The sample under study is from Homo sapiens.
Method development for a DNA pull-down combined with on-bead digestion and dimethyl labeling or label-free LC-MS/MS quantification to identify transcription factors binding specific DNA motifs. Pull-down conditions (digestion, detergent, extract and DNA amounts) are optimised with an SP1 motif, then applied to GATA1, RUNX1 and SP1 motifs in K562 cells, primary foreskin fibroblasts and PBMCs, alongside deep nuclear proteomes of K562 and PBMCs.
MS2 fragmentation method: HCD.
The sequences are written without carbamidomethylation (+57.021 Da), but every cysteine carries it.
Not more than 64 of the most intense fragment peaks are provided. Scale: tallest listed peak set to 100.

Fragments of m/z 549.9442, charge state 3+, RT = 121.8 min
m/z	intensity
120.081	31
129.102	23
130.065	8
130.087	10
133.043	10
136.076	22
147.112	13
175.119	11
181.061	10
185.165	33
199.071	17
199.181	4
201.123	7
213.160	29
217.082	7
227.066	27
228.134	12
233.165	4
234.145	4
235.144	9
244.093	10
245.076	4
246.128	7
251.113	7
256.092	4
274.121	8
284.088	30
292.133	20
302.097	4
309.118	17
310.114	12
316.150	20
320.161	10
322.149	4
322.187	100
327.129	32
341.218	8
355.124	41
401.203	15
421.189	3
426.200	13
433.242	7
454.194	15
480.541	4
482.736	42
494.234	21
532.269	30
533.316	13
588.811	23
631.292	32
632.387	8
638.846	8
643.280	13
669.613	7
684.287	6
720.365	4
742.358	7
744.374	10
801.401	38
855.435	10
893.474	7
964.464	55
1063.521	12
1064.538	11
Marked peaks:
Imm-F 120.081
Imm-Y 136.076
y1 175.119
internal VL-CO 185.165
internal VL 213.160
a2 217.082
b2-H2O 227.066
internal GAV 228.134
internal DGA 244.093
b2 245.076
b3-H2O 284.088
b3 302.097
internal HGD 310.114
y5++ 316.150
internal VYG 320.161
y2 322.187
internal GAVL 341.218
b4-H2O 355.124
y7++ 401.203
internal LVYG 433.242
b5-H2O 454.194
y8++ 482.736
y4 494.234
y9++ 532.269
y10++ 588.811
y5 631.292
y6 744.374
y7 801.401
y8 964.464
y9 1063.521
Putative IDs:
* EDGAVLVYGLHGDFR (0.99)
Modifications: none; Chemical formula: C74H110N20O23; Calculated monoisotopic mass: 1646.8053 Da; Bond coverage: 11 of 14; Observed mass: 1646.811 Da